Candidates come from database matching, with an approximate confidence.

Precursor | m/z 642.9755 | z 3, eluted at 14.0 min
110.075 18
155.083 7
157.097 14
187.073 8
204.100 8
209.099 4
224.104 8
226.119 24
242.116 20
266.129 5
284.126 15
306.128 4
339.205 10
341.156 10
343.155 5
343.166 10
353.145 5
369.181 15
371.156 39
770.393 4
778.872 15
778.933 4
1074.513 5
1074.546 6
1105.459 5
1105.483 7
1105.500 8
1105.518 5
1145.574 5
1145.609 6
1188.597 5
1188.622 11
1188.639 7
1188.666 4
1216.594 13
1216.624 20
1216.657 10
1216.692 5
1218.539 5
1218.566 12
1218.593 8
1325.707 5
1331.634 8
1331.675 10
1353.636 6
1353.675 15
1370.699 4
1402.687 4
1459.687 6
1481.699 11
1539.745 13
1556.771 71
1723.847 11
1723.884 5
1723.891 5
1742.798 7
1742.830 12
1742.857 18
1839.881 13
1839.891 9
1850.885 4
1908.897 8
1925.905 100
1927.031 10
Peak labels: y14 1556.771, b4 371.156, b3 242.116, int(PGE) 284.126, y14++ 778.872, a2 157.097, y17 1839.881, y14-NH3 1539.745, y11 1218.566, y16 1742.830, b16 1723.847, y3 341.156, int(PQI) 339.205, b3-H2O 224.104, y12 1331.634, y2-NH3 187.073, y2 204.100, y10 1105.483, y13 1459.687, b4-H2O 353.145
Possible peptides:
1) SPGEPQIIFCRSEAAHQG | 99%
Mods: none | Formula: C82H127N25O27S | Theoretical neutral mass: 1925.9054 Da | Intensity explained: 40% | Bonds covered: 10 of 17 | Protein match: Receptor-type tyrosine-protein phosphatase C (PTPRC, P08575) | Location: 391-408 | Protein's organism: Homo sapiens | Precursor neutral mass: 1925.905 Da

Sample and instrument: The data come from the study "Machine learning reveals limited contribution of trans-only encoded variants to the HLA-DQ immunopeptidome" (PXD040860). The origin of the sample is Homo sapiens. Experimental condition: run type: fraction series; strain: IHW09090; material: HLA-homozygous B lymphoblastoid cells; medium: RPMI with 15% fetal bovine serum and sodium pyruvate; extract: HLA-DQ-bound peptides (SPVL3 antibody affinity eluate); fraction: RP-HPLC fraction 20. The peptides were measured without protease digestion. Instrument of acquisition: TripleTOF 5600.